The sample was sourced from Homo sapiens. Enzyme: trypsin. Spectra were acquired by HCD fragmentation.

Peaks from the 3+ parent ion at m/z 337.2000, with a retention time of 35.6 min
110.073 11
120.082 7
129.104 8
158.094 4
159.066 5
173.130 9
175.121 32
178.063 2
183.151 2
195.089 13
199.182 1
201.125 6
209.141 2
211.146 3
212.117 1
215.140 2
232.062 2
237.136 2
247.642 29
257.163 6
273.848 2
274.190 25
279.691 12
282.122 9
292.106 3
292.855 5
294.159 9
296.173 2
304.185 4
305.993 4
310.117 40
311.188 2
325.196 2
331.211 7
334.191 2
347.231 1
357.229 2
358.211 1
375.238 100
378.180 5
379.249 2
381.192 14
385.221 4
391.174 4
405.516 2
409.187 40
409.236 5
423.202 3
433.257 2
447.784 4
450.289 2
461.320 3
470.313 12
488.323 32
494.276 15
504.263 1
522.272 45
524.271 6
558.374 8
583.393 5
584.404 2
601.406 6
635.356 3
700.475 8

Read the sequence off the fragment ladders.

The precursor appears at m/z 337.2000 with charge 3+; its neutral mass is 1008.578 Da.

In the y series, reading runs from the C-terminus and begins at water plus a proton (19.018):
y1 175.121: +156.103 = R
y2 274.190: +99.069 = V
y3 375.238: +101.048 = T
y4 488.323: +113.085 = L/I
y5 601.406: +113.083 = L/I
y6 700.475: +99.069 = V
Taking the last y ion from MH+ leaves 309.11 = a stretch of undetermined residues

From a start of one proton (1.007), the b ions read from the N-terminal end:
b? 310.117: +309.110 = a stretch of undetermined residues
b? 409.187: +99.070 = V
b? 522.272: +113.085 = L/I
b? 635.356: +113.084 = L/I
Final b -> MH+ less water: 356.22 = a stretch of undetermined residues

So far the sequence reads [309.110]VLLTVR, with masses in place of the unread parts. L is written for L/I.

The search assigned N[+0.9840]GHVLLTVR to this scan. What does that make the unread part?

309.110 = N[+0.9840]GH (calculated 309.107)
The peptide's calculated mass is 1008.572 Da.

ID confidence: 99%
Peak identities: y_1 at 175.12; y_2 at 274.19; y_3 at 375.24; y_4 at 488.32; y_5 at 601.41; y_6 at 700.48; y_8++ at 447.78; b_3 at 310.12; b_4 at 409.19; b_5 at 522.27; b_6 at 635.36; y_1-NH3 at 158.09; y_2-NH3 at 257.16; y_3-H2O at 357.23; y_3-NH3 at 358.21; y_4-H2O at 470.31; y_5-H2O at 583.39; b_3-H2O at 292.11; b_4-H2O at 391.17; b_5-H2O at 504.26; b_8-H2O++ at 409.24; a_3 at 282.12; a_4 at 381.19; a_5 at 494.28; int(TV-CO) at 173.13; int(GH) at 195.09; int(TV) at 201.13; int(HV-CO) at 209.14; int(LT) at 215.14; int(HV) at 237.14; int(GHV) at 294.16; imm(H) at 110.07